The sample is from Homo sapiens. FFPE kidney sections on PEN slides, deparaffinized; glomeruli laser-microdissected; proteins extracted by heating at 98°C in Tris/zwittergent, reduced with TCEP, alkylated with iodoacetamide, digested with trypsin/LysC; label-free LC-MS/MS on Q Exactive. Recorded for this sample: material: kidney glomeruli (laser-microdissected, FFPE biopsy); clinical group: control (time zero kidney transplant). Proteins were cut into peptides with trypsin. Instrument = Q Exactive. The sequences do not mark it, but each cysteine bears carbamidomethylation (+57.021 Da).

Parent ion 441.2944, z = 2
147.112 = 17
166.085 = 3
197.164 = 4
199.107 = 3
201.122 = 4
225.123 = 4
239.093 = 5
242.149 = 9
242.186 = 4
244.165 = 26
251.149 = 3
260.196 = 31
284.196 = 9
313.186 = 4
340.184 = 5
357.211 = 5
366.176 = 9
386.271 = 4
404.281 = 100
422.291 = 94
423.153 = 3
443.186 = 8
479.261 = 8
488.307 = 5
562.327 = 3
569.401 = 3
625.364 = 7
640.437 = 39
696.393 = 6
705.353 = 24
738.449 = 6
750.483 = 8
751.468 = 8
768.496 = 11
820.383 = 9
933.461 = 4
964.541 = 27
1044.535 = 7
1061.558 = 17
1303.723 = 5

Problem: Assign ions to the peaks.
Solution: y1 +K = 147.112, y2 +P = 244.165, y5 +VLL = 569.401, y6 +A = 640.437, y7 +Q = 768.496, b2 +IQ = 242.149, b3 +A = 313.186, y7-NH3 = 751.468, b2-NH3 = 225.123, int AVL = 284.196

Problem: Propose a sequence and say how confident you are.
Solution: IQAVLLPK, 99%

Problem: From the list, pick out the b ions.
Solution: b2 and b3.

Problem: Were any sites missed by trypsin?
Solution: There are none.